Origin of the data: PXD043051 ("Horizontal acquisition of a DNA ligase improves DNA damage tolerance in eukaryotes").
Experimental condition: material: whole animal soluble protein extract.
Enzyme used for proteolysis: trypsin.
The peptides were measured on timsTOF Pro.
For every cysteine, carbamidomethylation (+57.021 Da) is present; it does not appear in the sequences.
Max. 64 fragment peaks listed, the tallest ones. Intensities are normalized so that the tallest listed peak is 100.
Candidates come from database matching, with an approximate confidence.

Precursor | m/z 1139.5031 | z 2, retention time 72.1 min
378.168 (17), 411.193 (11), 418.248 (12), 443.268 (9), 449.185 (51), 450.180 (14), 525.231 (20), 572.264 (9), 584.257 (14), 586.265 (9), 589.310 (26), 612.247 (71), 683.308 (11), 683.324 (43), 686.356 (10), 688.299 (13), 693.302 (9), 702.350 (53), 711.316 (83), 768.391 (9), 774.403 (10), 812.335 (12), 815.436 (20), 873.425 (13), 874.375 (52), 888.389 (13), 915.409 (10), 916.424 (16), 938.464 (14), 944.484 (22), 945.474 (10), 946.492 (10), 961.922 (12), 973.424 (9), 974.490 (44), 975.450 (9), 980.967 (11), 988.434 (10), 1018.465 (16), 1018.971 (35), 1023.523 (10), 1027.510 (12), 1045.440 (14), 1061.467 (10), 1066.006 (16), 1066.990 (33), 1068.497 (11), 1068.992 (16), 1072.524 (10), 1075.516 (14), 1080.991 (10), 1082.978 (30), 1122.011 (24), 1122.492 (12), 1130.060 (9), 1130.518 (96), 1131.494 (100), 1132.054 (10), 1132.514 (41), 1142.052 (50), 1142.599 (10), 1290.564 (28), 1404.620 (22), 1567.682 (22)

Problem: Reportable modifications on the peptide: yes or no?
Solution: No modification to report.

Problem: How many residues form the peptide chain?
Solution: Length: 18 residues.

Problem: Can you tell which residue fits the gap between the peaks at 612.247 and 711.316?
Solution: The step is 99.069; valine (V) has residue mass 99.068 and matches it.

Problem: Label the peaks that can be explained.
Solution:
- 702.35: y_6
- 815.44: y_7
- 944.48: y_8
- 1290.56: y_11
- 1404.62: y_12
- 1567.68: y_13
- 915.41: y_15^2
- 449.19: b_3
- 612.25: b_4
- 711.32: b_5
- 874.38: b_6
- 988.43: b_7
- 1045.44: b_8
- 693.30: b_5-H2O
- 683.32: a_5
- 378.17: internal-DYV

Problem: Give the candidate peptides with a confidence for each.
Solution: FWDYVYNGCEELNNGIER [0.99]